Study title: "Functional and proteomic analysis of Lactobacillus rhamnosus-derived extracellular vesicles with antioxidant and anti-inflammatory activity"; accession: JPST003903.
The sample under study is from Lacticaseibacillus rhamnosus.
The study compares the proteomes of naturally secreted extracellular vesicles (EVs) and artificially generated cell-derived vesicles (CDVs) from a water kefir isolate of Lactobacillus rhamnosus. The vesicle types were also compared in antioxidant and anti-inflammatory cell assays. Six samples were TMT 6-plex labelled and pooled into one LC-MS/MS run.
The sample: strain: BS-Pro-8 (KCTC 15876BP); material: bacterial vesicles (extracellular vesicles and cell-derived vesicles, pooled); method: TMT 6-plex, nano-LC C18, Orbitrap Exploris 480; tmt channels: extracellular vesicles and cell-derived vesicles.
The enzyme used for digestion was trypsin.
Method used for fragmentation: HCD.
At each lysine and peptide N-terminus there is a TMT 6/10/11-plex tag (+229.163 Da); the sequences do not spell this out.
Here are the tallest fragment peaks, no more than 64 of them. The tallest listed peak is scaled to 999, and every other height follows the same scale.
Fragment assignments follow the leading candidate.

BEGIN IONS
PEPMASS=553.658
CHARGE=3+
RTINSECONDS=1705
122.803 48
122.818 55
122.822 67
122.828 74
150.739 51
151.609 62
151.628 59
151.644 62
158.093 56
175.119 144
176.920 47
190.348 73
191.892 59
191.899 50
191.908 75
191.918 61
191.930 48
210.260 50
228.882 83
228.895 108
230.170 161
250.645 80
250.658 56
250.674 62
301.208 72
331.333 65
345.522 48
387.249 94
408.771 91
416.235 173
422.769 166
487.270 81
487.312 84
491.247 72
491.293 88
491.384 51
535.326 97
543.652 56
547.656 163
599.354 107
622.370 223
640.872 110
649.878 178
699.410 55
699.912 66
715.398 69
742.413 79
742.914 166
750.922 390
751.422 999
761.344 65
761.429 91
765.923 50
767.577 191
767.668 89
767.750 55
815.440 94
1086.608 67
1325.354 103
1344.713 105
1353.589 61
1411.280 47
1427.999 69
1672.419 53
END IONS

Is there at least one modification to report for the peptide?
No modification to report.

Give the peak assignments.
175.119 = y1, 815.440 = y7, 622.370 = y9^2, 301.208 = b1, 416.235 = b2, 387.249 = b3^2, 422.769 = b4^2, 535.326 = b6^2, 599.354 = b7^2, 649.878 = b8^2, 699.410 = b9^2, 158.093 = y1-NH3, 640.872 = b8-H2O^2, 547.656 = precursor-H2O^3, 230.170 = cleaved tag, 699.912 = b9^2 M+1

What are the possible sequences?
ADKAPQQTVSR (very high, 99%)

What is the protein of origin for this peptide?
Pyruvate dehydrogenase E1 component subunit alpha (pdhA, A0A171J9C0), residues 334 to 344.

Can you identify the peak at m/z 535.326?
That's b6^2 at m/z 535.326, in other words the first 6 residues (ADKAPQ), charge 2+.

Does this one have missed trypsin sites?
1 left uncut: after K3.

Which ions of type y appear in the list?
y1, y7 and y9.